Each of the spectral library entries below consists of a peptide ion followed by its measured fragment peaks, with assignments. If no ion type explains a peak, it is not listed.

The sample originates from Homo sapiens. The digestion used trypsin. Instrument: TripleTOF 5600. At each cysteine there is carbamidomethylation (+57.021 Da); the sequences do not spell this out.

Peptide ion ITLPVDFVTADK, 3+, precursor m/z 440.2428
```
mass:86.096 | h:25 | ion:imm(L/I)
mass:120.081 | h:22 | ion:imm(F)
mass:147.109 | h:7 | ion:y1
mass:187.140 | h:5 | ion:a2
mass:197.124 | h:10 | ion:b2-H2O
mass:215.137 | h:10 | ion:b2
mass:245.109 | h:5 | ion:y2-NH3
mass:262.139 | h:27 | ion:y2
mass:288.119 | h:5 | ion:TAD internal
mass:312.189 | h:4 | ion:TLP internal
mass:333.172 | h:17 | ion:y3
mass:340.682 | h:5 | ion:y6^2
mass:416.206 | h:4 | ion:y4-H2O
mass:425.284 | h:7 | ion:b4
mass:434.221 | h:100 | ion:y4
mass:496.257 | h:13 | ion:y9^2
mass:524.345 | h:7 | ion:b5
mass:533.287 | h:42 | ion:y5
mass:639.374 | h:16 | ion:b6
mass:680.353 | h:13 | ion:y6
mass:768.429 | h:12 | ion:b7-H2O
mass:777.375 | h:4 | ion:y7-H2O
mass:786.424 | h:13 | ion:b7
mass:795.386 | h:20 | ion:y7
```
Assignment confidence: 99%

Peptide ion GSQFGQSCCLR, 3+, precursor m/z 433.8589
```
mass:86.095 | h:11 | ion:imm(L/I)
mass:101.071 | h:24 | ion:imm(Q)
mass:120.078 | h:19 | ion:imm(F)
mass:175.117 | h:24 | ion:y1
mass:186.089 | h:17 | ion:GQ internal
mass:255.104 | h:11 | ion:b3-H2O
mass:273.121 | h:24 | ion:b3
mass:288.205 | h:30 | ion:y2
mass:304.640 | h:11 | ion:y4^2
mass:333.154 | h:13 | ion:QFG internal
mass:348.149 | h:17 | ion:y5^2
mass:402.178 | h:11 | ion:b4-H2O
mass:403.163 | h:18 | ion:b4-NH3
mass:412.178 | h:16 | ion:y6^2
mass:420.185 | h:23 | ion:b4
mass:432.186 | h:22 | ion:y7-NH3^2
mass:448.231 | h:100 | ion:y3
mass:477.202 | h:14 | ion:b5
mass:514.226 | h:19 | ion:y8^2
mass:569.252 | h:19 | ion:y9-H2O^2
mass:578.260 | h:12 | ion:y9^2
mass:588.249 | h:11 | ion:b6-NH3
mass:591.243 | h:15 | ion:y4-NH3
mass:608.265 | h:80 | ion:y4
mass:695.292 | h:38 | ion:y5
mass:806.316 | h:12 | ion:y6-NH3
mass:880.386 | h:19 | ion:y7
```
Assignment confidence: 99%

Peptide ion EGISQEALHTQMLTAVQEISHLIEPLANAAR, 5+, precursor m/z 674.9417
```
mass:86.096 | h:25 | ion:imm(L/I)
mass:110.072 | h:8 | ion:imm(H)
mass:175.118 | h:8 | ion:y1
mass:187.069 | h:12 | ion:b2
mass:216.097 | h:7 | ion:SQ internal
mass:225.096 | h:13 | ion:SH internal
mass:258.105 | h:8 | ion:QE internal
mass:317.191 | h:12 | ion:y3
mass:338.181 | h:12 | ion:ISH internal
mass:356.704 | h:21 | ion:y7^2
mass:369.177 | h:7 | ion:b4-H2O
mass:431.234 | h:53 | ion:y4
mass:485.250 | h:6 | ion:y5-NH3
mass:497.225 | h:9 | ion:b5-H2O
mass:502.264 | h:100 | ion:y5
mass:597.788 | h:13 | ion:b11^2
mass:615.346 | h:20 | ion:y6
mass:626.262 | h:11 | ion:b6-H2O
mass:663.306 | h:11 | ion:b12^2
mass:712.395 | h:59 | ion:y7
mass:761.377 | h:7 | ion:b14-H2O^2
mass:761.862 | h:11 | ion:b14-NH3^2
mass:767.421 | h:8 | ion:y14^2
mass:796.876 | h:12 | ion:b15-H2O^2
mass:805.892 | h:7 | ion:b15^2
mass:822.428 | h:13 | ion:y15-H2O^2
mass:823.452 | h:7 | ion:y8-H2O
mass:841.465 | h:11 | ion:y8
mass:954.526 | h:21 | ion:y9
mass:967.021 | h:7 | ion:y18^2
mass:1067.633 | h:10 | ion:y10
mass:1176.552 | h:8 | ion:b11-H2O
mass:1194.560 | h:7 | ion:b11
mass:1209.079 | h:10 | ion:b22^2
mass:1325.607 | h:8 | ion:b12
```
Assignment confidence: 99%